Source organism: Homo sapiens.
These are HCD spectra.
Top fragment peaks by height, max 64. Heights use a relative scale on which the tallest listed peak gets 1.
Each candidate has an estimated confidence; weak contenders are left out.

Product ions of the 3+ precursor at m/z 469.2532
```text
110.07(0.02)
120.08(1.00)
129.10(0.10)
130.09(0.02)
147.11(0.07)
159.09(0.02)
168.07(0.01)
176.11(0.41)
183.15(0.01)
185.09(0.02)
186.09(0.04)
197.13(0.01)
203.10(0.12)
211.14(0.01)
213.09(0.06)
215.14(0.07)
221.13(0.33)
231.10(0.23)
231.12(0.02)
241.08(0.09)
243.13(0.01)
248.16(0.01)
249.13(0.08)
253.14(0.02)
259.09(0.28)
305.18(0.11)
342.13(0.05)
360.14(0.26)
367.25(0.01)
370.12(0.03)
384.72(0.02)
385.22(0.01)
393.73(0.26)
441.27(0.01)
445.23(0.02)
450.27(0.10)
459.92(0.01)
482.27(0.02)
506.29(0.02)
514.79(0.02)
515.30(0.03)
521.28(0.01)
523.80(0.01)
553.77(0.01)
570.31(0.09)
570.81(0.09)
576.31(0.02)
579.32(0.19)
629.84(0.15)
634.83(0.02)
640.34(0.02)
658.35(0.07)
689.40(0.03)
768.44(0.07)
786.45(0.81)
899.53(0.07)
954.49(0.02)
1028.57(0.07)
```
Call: FTEEIPIRN[Deamidated]GTK [almost certain, 99%]
Mods: deamidation on N9; Elemental formula: C62H100N16O21; Precursor error: +9.1 ppm; Bonds covered: 10 of 11; Protein: L-aminoadipate-semialdehyde dehydrogenase-phosphopantetheinyl transferase (AASDHPPT, Q9NRN7); Location: 297-308; Precursor neutral mass: 1404.738 Da; Order not fixed by the main ion series: R8-N9
Peaks accounted for:
mz,ion
120.08,immonium F
129.10,y1-H2O
130.09,y1-NH3
147.11,y1
183.15,IP-CO internal
203.10,TE-CO internal
211.14,IP internal
213.09,TE-H2O internal
215.14,EI-CO internal
221.13,a2
231.10,TE internal
241.08,EE-H2O internal
243.13,EI internal
248.16,y2
249.13,b2
259.09,EE internal
305.18,y3
342.13,TEE-H2O internal
360.14,TEE internal
367.25,PIR internal
384.72,y7-H2O++
385.22,y7-NH3++
393.73,y7++
450.27,y8++
482.27,PIRN[Deamidated] internal
570.31,y10-H2O++
570.81,y10-H2O++ isotope
576.31,y5
579.32,y10++
629.84,y11++
640.34,PIRN[Deamidated]GT internal
689.40,y6
768.44,y7-H2O
786.45,y7
899.53,y8
1028.57,y9